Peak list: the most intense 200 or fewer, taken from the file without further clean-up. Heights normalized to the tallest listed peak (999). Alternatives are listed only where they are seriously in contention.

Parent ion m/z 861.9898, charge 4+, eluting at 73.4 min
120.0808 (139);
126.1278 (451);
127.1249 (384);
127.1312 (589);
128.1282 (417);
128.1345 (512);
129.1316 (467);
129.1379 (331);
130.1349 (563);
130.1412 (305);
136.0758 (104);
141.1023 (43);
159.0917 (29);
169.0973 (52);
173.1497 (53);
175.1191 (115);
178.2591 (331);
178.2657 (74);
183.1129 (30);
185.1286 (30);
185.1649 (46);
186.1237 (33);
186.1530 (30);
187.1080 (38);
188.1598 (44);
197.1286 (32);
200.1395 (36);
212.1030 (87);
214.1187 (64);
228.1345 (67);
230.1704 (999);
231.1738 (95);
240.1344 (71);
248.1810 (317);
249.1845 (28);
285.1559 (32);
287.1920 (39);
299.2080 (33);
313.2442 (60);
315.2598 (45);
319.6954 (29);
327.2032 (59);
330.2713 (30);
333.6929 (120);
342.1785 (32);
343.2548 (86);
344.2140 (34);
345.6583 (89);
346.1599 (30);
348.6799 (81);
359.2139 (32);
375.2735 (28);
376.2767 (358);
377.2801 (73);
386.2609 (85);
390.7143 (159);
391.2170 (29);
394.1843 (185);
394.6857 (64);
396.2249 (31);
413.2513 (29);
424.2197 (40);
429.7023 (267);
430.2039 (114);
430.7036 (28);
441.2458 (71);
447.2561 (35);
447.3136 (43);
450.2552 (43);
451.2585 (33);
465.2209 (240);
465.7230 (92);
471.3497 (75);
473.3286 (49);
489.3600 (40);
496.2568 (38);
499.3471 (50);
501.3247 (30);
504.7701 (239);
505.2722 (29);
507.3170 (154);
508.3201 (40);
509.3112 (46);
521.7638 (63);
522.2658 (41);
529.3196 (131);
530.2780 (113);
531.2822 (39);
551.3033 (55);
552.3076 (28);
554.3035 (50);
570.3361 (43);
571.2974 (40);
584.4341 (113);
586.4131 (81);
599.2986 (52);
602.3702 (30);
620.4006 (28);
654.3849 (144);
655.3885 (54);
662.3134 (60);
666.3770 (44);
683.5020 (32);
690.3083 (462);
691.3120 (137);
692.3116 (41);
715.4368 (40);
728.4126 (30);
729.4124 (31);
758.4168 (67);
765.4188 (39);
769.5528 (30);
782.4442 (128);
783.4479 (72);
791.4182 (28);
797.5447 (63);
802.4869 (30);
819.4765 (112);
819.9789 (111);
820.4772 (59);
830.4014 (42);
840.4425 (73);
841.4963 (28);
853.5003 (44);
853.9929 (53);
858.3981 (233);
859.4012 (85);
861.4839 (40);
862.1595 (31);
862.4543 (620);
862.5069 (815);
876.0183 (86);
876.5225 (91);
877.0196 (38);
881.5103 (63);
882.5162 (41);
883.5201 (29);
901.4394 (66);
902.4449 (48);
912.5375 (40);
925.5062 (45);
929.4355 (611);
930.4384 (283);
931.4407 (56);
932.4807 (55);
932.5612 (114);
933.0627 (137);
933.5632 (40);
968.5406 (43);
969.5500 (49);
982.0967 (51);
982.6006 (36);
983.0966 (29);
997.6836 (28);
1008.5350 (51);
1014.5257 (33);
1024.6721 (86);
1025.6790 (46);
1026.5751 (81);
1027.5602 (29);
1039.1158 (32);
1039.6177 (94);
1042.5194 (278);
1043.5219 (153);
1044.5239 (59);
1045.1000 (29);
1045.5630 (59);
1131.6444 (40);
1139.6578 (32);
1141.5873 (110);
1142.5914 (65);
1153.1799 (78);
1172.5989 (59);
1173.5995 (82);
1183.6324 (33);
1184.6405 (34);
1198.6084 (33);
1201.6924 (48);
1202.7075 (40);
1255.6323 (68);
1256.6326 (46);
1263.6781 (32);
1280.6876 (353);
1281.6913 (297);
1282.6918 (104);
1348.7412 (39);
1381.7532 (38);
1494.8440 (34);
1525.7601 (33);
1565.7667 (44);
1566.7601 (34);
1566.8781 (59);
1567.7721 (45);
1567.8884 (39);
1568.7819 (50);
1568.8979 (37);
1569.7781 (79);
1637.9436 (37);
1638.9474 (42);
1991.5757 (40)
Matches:
1) [TMT6plex]-NGEC[Carbamidomethyl]PAALVGGINVLLK[TMT6plex]PNTSVQFMK[TMT6plex] (secure, 99%)
Mods: a TMT 6/10/11-plex tag on the N-terminus, carbamidomethylation on C4, a TMT 6/10/11-plex tag on K17 and a TMT 6/10/11-plex tag on K26 | Mass error: +1.7 ppm | Share of listed intensity explained: 58% | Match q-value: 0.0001 | Measured neutral mass: 3443.930 Da
Fragment annotation: 120.0808 (imm(F)), 126.1278 (reporter), 127.1249 (reporter), 127.1312 (reporter), 128.1282 (reporter), 128.1345 (reporter), 129.1316 (reporter), 129.1379 (reporter), 130.1349 (reporter), 130.1412 (reporter), 214.1187 (internal VGG), 228.1345 (internal GGI), 230.1704 (cleaved tag), 231.1738 (cleaved tag M+1), 240.1344 (internal PAA), 285.1559 (internal GIN), 327.2032 (internal INV), 342.1785 (internal GGIN), 344.2140 (b1+), 376.2767 (y1+), 377.2801 (y1+ M+1), 507.3170 (y2+), 508.3201 (y2+ M+1), 509.3112 (internal PAALVG), 530.2780 (b3+), 531.2822 (b3+ M+1), 584.4341 (internal LLK[TMT6plex]), 654.3849 (y3+), 655.3885 (y3+ M+1), 662.3134 (a4+), 683.5020 (internal VLLK[TMT6plex]), 690.3083 (b4+), 691.3120 (b4+ M+1), 692.3116 (b4+ M+2), 765.4188 (y4-NH3+), 782.4442 (y4+), 783.4479 (y4+ M+1), 819.4765 (y10++), 819.9789 (y10++ M+1), 820.4772 (y10++ M+2), 830.4014 (a6+), 858.3981 (b6+), 859.4012 (b6+ M+1), 876.0183 (y11++), 876.5225 (y11++ M+1), 877.0196 (y11++ M+2), 881.5103 (y5+), 882.5162 (y5+ M+1), 883.5201 (y5+ M+2), 901.4394 (a7+), 902.4449 (a7+ M+1), 929.4355 (b7+), 930.4384 (b7+ M+1), 931.4407 (b7+ M+2), 932.5612 (y12++), 933.0627 (y12++ M+1), 933.5632 (y12++ M+2), 968.5406 (y6+), 969.5500 (y6+ M+1), 982.0967 (y13++), 982.6006 (y13++ M+1), 983.0966 (y13++ M+2), 1014.5257 (a8+), 1039.1158 (y14++), 1042.5194 (b8+), 1043.5219 (b8+ M+1), 1044.5239 (b8+ M+2), 1141.5873 (b9+), 1142.5914 (b9+ M+1), 1183.6324 (y8+), 1184.6405 (y8+ M+1), 1198.6084 (b10+), 1255.6323 (b11+), 1256.6326 (b11+ M+1), 1280.6876 (y9+), 1281.6913 (y9+ M+1), 1282.6918 (y9+ M+2), 1637.9436 (y10+), 1638.9474 (y10+ M+1)

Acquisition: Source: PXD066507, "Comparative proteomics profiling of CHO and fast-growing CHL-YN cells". This sample is of Cricetulus griseus origin. Recorded for this sample: tmt channels: CHO-K1-IgG cells, CHL-YN-IgG cells, lung tissue (triplicates); fraction: 24. Proteins were subjected to digestion with trypsin. These are HCD spectra acquired on Orbitrap Fusion Lumos.